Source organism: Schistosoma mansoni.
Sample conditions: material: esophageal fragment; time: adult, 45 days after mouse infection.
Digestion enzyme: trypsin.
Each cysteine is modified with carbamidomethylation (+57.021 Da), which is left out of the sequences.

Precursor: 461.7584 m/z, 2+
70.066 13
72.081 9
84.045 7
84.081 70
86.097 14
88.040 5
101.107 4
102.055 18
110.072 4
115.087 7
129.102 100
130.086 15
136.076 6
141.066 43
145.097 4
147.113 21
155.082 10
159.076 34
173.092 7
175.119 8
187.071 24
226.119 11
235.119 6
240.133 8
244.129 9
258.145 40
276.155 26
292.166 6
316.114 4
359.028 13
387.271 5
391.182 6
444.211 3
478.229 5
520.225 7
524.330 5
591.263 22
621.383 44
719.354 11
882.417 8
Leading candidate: ATEPHLVR
ID confidence: firm
Precursor mass error: -1.0 ppm | Explained intensity: 22% | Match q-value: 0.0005 | Neutral mass: 921.502 Da | Order not fixed by the main ion series: A1-T2, L6-V7
Peak annotations: {"immonium P": 70.066, "immonium V": 72.081, "immonium E-H2O": 84.045, "immonium L/I": 86.097, "immonium E": 102.055, "immonium H": 110.072, "a2": 145.097, "b2-H2O": 155.082, "b2": 173.092, "y1": 175.119, "y3": 387.271, "y4": 524.330, "y5": 621.383}